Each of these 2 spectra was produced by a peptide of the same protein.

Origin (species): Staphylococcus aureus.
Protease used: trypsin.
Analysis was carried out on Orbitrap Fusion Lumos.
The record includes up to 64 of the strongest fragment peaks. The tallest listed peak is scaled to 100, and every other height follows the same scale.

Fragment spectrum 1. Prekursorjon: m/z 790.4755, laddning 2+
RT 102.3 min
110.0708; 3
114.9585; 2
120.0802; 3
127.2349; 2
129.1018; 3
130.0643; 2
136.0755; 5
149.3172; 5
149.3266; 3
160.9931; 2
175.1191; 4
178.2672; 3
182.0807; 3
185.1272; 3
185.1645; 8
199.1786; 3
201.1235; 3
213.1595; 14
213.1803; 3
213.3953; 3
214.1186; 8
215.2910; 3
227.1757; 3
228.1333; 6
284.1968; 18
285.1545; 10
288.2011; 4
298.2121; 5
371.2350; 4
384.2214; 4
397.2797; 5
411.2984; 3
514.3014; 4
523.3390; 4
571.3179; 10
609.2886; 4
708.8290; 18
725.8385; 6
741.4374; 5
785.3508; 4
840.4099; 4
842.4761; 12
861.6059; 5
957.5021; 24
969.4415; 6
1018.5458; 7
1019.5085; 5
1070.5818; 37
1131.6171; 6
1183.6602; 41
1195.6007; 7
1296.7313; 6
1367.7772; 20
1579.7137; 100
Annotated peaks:
1183.6602: y10
1070.5818: y9
957.5021: y8
1367.7772: y12
284.1968: b3
213.1595: b2
842.4761: y7
571.3179: y5
185.1645: a2
1296.7313: y11
228.1333: K(ac)G internal
397.2797: b4
741.4374: y6
298.2121: AIL internal
175.1191: y1
514.3014: y4
288.2011: y2
199.1786: IL-28 internal
227.1757: IL internal
185.1272: AI internal
411.2984: AILL internal
Likeliest peptide: IVAILLDTK(ac)GPEIR
Match probability: 90%

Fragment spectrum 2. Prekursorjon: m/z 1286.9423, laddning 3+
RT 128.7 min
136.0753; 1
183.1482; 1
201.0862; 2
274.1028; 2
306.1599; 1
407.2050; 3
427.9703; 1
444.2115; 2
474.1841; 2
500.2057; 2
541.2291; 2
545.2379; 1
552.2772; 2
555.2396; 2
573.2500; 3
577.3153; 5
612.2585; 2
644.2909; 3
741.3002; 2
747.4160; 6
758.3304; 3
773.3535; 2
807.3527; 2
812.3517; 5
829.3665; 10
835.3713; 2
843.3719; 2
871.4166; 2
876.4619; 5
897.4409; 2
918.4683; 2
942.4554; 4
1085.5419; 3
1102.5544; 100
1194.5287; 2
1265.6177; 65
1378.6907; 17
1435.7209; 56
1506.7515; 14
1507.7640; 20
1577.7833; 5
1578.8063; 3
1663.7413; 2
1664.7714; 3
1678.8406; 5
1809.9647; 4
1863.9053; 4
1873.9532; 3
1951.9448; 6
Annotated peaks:
1102.5544: y9
1265.6177: y10
1435.7209: y12
1507.7640: y13 13C
1378.6907: y11
1506.7515: y13
829.3665: b9
747.4160: y6
1951.9448: y18
1678.8406: y15
577.3153: y4
812.3517: b9-17
876.4619: y7
1577.7833: y14
942.4554: b10
758.3304: b8
644.2909: b7
407.2050: y3
573.2500: b6
1085.5419: y9-17
1663.7413: b17
274.1028: ASD internal
741.3002: b8-17
555.2396: b6-18
201.0862: b2
474.1841: b5
306.1599: y2
136.0753: immonium Y
Likeliest peptide: AEASDVANAIYDGTDAVMLSGETAAGLYPEEAVK(ac)TMR
Match probability: 90%

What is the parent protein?
Pyruvate kinase (pyk, Q99TG5).

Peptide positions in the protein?
IVAILLDTKGPEIR (60-73), AEASDVANAIYDGTDAVMLSGETAAGLYPEEAVKTMR (292-328).

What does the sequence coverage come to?
51 of 585 amino acid residues (9%).